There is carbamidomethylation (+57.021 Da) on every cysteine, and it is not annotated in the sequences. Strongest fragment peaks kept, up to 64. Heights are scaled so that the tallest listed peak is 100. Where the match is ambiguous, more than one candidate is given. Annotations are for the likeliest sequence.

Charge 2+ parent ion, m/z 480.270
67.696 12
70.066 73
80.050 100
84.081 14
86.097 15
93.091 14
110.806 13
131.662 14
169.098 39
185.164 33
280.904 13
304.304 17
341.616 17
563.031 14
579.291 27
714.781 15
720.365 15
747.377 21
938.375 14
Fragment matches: 70.07 (imm P); 86.10 (imm L/I); 185.16 (a2); 579.29 (y5); 747.38 (y7)
Best match: VIPAYGSPR
Confidence: 90%
PTMs: none | Chemical formula: C44H70N12O12 | Calculated monoisotopic mass: 958.5236 Da | Backbone bonds with an ion: 2 of 8 | Protein's organism: Nitrososphaera viennensis | Observed mass: 958.525 Da | Stretches of unproven order: V1-I2, P3-A4, Y5-R9

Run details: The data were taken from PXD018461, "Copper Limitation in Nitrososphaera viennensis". The specimen is from Nitrososphaera viennensis EN76. Experimental condition: strain: EN76; material: cells; treatment: copper limitation (TETA chelator); time: 13 days; extract: TRIzol protein extract. Peptides were produced with trypsin as the protease. The experiment used Q Exactive Plus as its mass spectrometer. Note that fragments of known charge are reported as if singly charged.